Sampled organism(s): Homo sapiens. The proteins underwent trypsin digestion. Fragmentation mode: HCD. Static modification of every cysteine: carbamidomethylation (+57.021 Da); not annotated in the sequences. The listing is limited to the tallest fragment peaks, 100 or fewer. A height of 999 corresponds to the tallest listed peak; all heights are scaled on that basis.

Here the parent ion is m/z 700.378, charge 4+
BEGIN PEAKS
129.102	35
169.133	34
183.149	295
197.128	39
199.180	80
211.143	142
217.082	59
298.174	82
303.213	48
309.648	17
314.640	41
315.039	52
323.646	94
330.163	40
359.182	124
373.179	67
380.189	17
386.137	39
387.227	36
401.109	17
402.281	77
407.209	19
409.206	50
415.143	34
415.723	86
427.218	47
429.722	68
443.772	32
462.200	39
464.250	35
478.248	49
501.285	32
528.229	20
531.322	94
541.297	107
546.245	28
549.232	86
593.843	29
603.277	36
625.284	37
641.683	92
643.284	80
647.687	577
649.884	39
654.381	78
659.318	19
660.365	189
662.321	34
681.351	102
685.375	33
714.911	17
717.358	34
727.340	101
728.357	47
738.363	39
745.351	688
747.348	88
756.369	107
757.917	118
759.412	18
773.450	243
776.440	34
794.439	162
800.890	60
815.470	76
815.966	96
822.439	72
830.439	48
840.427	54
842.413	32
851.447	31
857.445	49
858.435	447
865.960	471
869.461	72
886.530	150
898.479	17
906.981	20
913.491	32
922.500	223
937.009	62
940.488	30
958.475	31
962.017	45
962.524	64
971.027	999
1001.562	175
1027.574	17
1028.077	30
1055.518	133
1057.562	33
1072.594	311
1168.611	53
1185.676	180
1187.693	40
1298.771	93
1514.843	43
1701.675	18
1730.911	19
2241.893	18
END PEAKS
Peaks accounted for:
m/z 129.10: y1-H2O
m/z 169.13: internal PV-CO
m/z 183.15: internal IP-CO
m/z 197.13: internal PV
m/z 211.14: internal IP
m/z 217.08: internal ES
m/z 298.17: internal PLS
m/z 303.21: y2
m/z 314.64: b6-H2O^2
m/z 323.65: b6^2
m/z 330.16: internal LSE
m/z 373.18: b7^2
m/z 387.23: y6^2
m/z 402.28: y3
m/z 427.22: internal PLSE
m/z 429.72: b8^2
m/z 443.77: y7^2
m/z 462.20: b4
m/z 478.25: b9^2
m/z 501.29: y8^2
m/z 531.32: y4
m/z 549.23: b5
m/z 647.69: y17^3
m/z 649.88: y11^2
m/z 660.37: y5
m/z 681.35: b7-CH4SO
m/z 685.38: y18^3
m/z 717.36: a7
m/z 727.34: b7-H2O
m/z 745.35: b7
m/z 757.92: y13^2
m/z 773.45: y6
m/z 794.44: b8-CH4SO
m/z 822.44: y14^2
m/z 830.44: a8
m/z 840.43: b8-H2O
m/z 857.45: y15-NH3^2
m/z 858.44: b8
m/z 865.96: y15^2
m/z 886.53: y7
m/z 913.49: y16-H2O^2
m/z 922.50: y16^2
m/z 962.02: y17-H2O^2
m/z 962.52: y17-NH3^2
m/z 971.03: y17^2
m/z 1001.56: y8
m/z 1027.57: y18^2
m/z 1028.08: y18^2 M+1
m/z 1072.59: y9
m/z 1185.68: y10
m/z 1298.77: y11
m/z 1514.84: y13
m/z 1730.91: y15
Candidate: GM(+15.99)KESPVIPLSESELLADILEEVRK 0.99
PTMs: oxidation on M2
Formula: C122H208N30O42S
Calculated mass: 2797.4783 Da
Bonds covered: 19 of 24
Measured neutral mass: 2797.483 Da
Order taken from the database: G1-E4, S13-E14, R24-K25